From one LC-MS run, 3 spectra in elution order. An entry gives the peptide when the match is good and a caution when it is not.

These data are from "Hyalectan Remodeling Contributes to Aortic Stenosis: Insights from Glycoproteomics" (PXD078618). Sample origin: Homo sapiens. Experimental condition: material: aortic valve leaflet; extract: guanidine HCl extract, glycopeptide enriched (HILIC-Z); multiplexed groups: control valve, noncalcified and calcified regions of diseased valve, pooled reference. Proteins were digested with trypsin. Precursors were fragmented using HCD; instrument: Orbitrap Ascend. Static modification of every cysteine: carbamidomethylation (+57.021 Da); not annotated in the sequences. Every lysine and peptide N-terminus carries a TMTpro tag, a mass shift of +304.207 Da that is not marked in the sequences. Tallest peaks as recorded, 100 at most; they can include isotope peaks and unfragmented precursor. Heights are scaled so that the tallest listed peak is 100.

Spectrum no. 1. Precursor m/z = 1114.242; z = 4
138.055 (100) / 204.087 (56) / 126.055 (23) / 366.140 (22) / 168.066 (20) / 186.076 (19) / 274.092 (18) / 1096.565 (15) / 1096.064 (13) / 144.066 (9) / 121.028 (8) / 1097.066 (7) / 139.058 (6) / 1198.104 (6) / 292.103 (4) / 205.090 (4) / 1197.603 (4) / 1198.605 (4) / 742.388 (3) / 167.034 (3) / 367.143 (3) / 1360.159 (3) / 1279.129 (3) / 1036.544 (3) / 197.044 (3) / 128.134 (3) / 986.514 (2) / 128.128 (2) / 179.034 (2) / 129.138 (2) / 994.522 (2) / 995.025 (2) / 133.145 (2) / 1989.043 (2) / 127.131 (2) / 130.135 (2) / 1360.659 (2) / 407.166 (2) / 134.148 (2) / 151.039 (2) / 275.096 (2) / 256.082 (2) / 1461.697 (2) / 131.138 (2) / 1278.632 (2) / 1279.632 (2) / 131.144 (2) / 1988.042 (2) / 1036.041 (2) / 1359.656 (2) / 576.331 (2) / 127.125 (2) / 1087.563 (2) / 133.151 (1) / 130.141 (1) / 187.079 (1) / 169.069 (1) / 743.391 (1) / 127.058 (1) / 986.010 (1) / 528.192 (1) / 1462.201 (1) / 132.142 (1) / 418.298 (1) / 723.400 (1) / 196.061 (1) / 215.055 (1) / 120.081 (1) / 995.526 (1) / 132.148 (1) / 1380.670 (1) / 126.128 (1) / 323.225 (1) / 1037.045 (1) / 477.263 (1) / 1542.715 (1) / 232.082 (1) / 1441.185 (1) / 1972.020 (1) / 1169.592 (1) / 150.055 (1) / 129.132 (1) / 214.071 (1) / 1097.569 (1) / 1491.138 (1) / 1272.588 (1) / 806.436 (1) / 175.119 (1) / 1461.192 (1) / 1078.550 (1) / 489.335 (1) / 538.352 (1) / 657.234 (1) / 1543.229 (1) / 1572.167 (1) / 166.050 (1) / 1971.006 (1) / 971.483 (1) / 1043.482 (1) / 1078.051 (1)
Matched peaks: none
First choice: not identified

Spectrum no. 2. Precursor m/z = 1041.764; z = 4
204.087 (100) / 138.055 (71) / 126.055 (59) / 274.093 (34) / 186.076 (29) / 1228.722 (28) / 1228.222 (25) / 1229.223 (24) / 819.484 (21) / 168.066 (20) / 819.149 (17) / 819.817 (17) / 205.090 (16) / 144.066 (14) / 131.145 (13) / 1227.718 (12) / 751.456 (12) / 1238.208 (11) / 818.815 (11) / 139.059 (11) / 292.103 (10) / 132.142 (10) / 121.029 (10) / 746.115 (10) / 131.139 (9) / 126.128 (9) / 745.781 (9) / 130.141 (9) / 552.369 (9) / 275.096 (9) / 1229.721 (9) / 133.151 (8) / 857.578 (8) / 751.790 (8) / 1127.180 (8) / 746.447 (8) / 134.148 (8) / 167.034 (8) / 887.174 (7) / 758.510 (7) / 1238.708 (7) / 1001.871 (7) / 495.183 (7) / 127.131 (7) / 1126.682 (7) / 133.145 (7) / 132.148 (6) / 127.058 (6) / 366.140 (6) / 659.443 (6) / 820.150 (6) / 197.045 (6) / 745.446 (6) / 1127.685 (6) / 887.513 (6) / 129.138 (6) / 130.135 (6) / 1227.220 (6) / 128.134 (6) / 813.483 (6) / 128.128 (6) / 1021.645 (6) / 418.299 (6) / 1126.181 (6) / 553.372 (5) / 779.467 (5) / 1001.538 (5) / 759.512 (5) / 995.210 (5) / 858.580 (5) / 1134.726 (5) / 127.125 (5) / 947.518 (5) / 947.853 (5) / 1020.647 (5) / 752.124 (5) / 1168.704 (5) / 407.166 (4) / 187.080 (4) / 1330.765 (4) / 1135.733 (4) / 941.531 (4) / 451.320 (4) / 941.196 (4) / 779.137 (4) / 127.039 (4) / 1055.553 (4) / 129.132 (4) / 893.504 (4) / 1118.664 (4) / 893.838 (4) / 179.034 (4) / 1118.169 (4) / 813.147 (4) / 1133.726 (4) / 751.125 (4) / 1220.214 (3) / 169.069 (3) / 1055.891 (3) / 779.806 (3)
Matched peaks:
ion	m/z
HexNAc	204.09
HexNAc fragment	138.06
NeuAc-H2O	274.09
HexNAc-H2O	186.08
Y1^2 iso3	1228.72
Y1^2 iso2	1228.22
HexNAc-2H2O	168.07
HexNAc iso1	205.09
HexNAc fragment	144.07
reporter ion	131.15
Y1^2 iso1	1227.72
HexNAc fragment iso1	139.06
NeuAc	292.10
reporter ion	132.14
reporter ion	131.14
reporter ion	126.13
reporter ion	130.14
y2	552.37
NeuAc-H2O iso1	275.10
reporter ion	133.15
b5	857.58
reporter ion	134.15
b4	758.51
reporter ion	127.13
reporter ion	133.15
reporter ion	132.15
HexHexNAc	366.14
b3	659.44
reporter ion	129.14
reporter ion	130.14
Y1^2	1227.22
reporter ion	128.13
reporter ion	128.13
b6 iso1	1021.65
b1	418.30
y2 iso1	553.37
b4 iso1	759.51
b5 iso1	858.58
reporter ion	127.13
b6	1020.65
HexNAc-H2O iso1	187.08
y1	451.32
reporter ion	129.13
b7	1133.73
HexNAc-2H2O iso1	169.07
First choice: LLQVVYLHSNN[Glycan:HexNAc4Hex5NeuAc1]ITK
Match confidence: 90%

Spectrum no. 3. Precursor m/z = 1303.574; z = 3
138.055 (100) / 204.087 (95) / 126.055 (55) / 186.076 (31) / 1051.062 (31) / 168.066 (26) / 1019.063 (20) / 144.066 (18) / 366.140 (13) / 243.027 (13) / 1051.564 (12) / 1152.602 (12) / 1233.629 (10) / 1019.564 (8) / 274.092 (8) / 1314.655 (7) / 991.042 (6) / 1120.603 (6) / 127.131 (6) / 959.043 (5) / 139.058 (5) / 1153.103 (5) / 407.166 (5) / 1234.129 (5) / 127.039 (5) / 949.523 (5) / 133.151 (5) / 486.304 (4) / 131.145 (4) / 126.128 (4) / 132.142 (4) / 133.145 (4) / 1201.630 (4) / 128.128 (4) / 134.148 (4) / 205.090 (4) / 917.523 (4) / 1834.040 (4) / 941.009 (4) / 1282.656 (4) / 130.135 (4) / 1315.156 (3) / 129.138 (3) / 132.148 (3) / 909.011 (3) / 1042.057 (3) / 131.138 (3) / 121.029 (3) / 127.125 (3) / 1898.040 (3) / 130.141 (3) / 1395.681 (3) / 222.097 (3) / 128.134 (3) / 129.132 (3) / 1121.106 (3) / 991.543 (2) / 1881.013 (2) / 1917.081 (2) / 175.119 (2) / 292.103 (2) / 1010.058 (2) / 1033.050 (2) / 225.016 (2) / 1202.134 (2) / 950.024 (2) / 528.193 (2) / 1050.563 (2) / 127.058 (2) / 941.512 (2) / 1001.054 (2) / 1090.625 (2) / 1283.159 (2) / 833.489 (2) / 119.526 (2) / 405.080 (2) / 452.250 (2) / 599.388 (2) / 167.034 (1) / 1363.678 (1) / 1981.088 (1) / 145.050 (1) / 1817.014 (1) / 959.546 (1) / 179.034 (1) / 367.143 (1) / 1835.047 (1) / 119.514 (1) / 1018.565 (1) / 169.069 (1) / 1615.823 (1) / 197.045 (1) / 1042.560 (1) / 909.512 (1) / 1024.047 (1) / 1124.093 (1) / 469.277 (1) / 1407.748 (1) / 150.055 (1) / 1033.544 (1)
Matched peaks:
ion	m/z
HexNAc fragment	138.06
HexNAc	204.09
HexNAc-H2O	186.08
Y1^2	1051.06
HexNAc-2H2O	168.07
HexNAc fragment	144.07
HexHexNAc	366.14
Y1^2 iso1	1051.56
Y3^2	1233.63
Y4^2	1314.66
reporter ion	127.13
HexNAc fragment iso1	139.06
Y3^2 iso1	1234.13
Y0^2	949.52
reporter ion	133.15
y4	486.30
reporter ion	131.15
reporter ion	126.13
reporter ion	132.14
reporter ion	133.15
reporter ion	128.13
reporter ion	134.15
HexNAc iso1	205.09
reporter ion	130.14
Y4^2 iso1	1315.16
reporter ion	129.14
reporter ion	132.15
reporter ion	131.14
reporter ion	127.13
Y0	1898.04
reporter ion	130.14
Y5^2	1395.68
reporter ion	128.13
reporter ion	129.13
y1	175.12
Y0^2 iso1	950.02
Hex2HexNAc	528.19
y10	1090.63
y7	833.49
b1	452.25
y5	599.39
HexHexNAc iso1	367.14
HexNAc-2H2O iso1	169.07
Y1+Fuc^2	1124.09
y4-NH3	469.28
First choice: M[Oxidation]IENGSLSFLPTLR with an N-glycan of about 2011 Da, composition not settled
Match confidence: 90%